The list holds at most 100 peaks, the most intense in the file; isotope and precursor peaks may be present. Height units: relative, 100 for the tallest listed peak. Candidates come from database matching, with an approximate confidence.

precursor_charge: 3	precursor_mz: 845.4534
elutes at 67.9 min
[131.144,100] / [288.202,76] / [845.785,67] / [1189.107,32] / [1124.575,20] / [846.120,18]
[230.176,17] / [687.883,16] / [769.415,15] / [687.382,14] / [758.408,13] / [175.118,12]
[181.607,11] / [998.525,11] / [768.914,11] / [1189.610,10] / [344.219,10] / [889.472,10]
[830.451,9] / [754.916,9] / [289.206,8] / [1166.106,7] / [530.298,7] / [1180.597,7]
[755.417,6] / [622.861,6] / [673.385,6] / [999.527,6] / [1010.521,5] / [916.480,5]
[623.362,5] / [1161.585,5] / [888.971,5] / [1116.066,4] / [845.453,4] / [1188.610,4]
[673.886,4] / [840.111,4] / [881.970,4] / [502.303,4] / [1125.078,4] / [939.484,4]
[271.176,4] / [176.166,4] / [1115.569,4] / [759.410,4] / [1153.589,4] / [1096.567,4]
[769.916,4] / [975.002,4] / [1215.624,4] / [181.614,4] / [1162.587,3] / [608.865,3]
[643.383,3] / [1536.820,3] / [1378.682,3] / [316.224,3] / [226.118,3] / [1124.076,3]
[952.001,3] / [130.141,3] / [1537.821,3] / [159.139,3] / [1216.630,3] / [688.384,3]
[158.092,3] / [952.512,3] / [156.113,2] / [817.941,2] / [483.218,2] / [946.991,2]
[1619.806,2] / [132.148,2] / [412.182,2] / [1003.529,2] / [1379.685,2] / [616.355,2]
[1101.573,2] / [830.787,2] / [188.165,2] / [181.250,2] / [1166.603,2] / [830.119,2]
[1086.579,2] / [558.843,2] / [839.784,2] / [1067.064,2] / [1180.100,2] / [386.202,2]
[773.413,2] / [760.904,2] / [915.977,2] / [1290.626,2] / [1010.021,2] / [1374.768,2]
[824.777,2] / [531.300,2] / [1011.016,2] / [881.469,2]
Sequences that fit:
  (+229.16)-NWIDK(+229.16)EEYPQS(+27.99)AAIDLR, 90%
PTMs: a TMT 6/10/11-plex tag on the N-terminus, a TMT 6/10/11-plex tag on K5 and formylation on S11
Monoisotopic mass: 2533.3218 Da
Error: +6.5 ppm
Bonds covered: 11 of 16
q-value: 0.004
Neutral mass: 2533.338 Da
Residues the ladder does not order: K5-E6, P9-Q10, S11-A13, I14-D15
Ion assignments: 175.118 [y1], 288.202 [y2], 773.413 [y7], 998.525 [y9], 1161.585 [y10], 1290.626 [y11], 888.971 [y13²⁺], 344.219 [b1], 530.298 [b2], 643.383 [b3], 758.408 [b4], 622.861 [b6²⁺], 687.382 [b7²⁺], 1536.820 [b8], 768.914 [b8²⁺], 881.469 [b10²⁺], 1010.021 [b13²⁺], 1124.076 [b15²⁺], 1180.597 [b16²⁺], 158.092 [y1-NH3], 271.176 [y2-NH3], 386.202 [y3-NH3], 1115.569 [b15-NH3²⁺], 316.224 [a1], 502.303 [a2], 839.784 [parent-NH3³⁺], 845.453 [parent³⁺], 226.118 [PQ internal], 412.182 [PQS(+27.99)A internal], 616.355 [K(+229.16)EE internal], 130.141 [reporter], 131.144 [reporter], 132.148 [reporter isotope], 289.206 [y2 isotope], 531.300 [b2 isotope], 623.362 [b6²⁺ isotope], 687.883 [b7²⁺ isotope], 688.384 [b7²⁺ 2nd isotope], 759.410 [b4 isotope], 769.415 [b8²⁺ isotope], 769.916 [b8²⁺ 2nd isotope], 999.527 [y9 isotope], 1116.066 [b15-NH3²⁺ isotope], 1162.587 [y10 isotope], 1537.821 [b8 isotope]

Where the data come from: Sample species: Escherichia coli. Recorded for this sample: strain: DH5-alpha; material: cell lysate digest; medium: LB broth. The enzyme used for digestion was trypsin. Mass spectrometer: Orbitrap Fusion. Fragmentation method: HCD.